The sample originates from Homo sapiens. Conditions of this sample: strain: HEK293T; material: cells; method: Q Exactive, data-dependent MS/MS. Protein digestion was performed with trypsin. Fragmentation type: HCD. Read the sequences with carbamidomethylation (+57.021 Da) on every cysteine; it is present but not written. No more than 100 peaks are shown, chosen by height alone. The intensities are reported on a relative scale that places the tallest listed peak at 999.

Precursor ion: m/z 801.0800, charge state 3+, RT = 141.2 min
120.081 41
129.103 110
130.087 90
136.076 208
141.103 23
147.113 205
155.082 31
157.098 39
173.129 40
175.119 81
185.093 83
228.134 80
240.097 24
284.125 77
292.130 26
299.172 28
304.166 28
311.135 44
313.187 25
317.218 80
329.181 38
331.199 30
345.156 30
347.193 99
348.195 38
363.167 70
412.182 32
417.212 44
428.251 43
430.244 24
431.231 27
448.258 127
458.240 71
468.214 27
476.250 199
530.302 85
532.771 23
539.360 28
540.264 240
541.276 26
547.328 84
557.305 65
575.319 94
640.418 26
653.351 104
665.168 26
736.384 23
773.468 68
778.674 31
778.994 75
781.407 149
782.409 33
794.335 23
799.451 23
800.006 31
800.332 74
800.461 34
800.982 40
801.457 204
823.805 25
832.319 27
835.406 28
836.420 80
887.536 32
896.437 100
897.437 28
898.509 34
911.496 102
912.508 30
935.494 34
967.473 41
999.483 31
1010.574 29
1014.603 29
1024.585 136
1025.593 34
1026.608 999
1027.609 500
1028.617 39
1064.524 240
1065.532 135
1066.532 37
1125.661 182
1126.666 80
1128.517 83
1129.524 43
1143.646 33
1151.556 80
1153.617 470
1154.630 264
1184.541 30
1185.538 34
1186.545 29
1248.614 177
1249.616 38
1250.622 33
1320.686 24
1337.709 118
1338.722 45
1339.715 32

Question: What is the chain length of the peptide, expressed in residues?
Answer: 22 residues long.

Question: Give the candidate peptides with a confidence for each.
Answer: INAVERDLLEPSPADQLGNGHR (confident, 99%)

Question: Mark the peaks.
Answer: 1153.617 -> b10, 1154.630 -> b10 M+1, 540.264 -> y5, 1064.524 -> y10, 1248.614 -> y12, 781.407 -> y7, 1024.585 -> b9, 1065.532 -> y10 M+1, 1337.709 -> b12, 653.351 -> y6, 911.496 -> b8, 896.437 -> y8, 175.119 -> y1, 1151.556 -> y11, 228.134 -> b2, 284.125 -> int PAD, 1338.722 -> b12 M+1, 967.473 -> y9, 1249.616 -> y12 M+1, 1066.532 -> y10 M+2, 1025.593 -> b9 M+1, 1250.622 -> y12 M+2, 782.409 -> y7 M+1, 1339.715 -> b12 M+2, 412.182 -> int PADQ, 897.437 -> y8 M+1, 299.172 -> b3, 1320.686 -> b12-NH3, 532.771 -> y10++

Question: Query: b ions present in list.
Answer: b2, b3, b8, b9, b10 and b12.

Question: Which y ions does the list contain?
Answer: y1, y5, y6, y7, y8, y9, y10, y11 and y12.